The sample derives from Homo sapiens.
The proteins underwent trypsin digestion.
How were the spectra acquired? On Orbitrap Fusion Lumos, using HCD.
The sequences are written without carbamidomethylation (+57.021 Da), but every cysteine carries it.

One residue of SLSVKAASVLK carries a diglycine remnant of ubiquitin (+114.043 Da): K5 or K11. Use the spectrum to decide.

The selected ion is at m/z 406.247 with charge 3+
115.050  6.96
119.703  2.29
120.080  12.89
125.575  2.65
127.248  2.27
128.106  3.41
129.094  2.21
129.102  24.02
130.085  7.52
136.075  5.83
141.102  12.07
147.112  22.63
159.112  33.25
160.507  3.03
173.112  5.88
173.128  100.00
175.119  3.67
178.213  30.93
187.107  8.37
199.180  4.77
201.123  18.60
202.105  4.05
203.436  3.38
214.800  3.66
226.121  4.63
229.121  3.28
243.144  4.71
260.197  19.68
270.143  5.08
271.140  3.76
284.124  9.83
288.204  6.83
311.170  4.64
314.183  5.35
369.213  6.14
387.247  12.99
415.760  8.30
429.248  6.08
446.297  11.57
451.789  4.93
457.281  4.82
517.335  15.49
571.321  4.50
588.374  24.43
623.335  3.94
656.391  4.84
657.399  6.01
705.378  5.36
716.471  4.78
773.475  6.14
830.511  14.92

The modification must be on K5, not on K11, to fit y1 at 147.112, y2 at 260.197 and y6 at 588.374. The answer is K5, corresponding to SLSVK(+114.04)AASVLK.

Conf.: 0.99
Matched peaks: [(129.102, "y1-H2O"), (130.085, "y1-NH3"), (147.112, "y1"), (159.112, "int SV-CO"), (173.128, "a2"), (187.107, "int SV"), (201.123, "b2"), (260.197, "y2"), (270.143, "b3-H2O"), (314.183, "int K(+114.04)A"), (369.213, "b4-H2O"), (415.760, "y7(2+)"), (429.248, "int SVK(+114.04)"), (446.297, "y4"), (517.335, "y5"), (588.374, "y6"), (830.511, "y7")]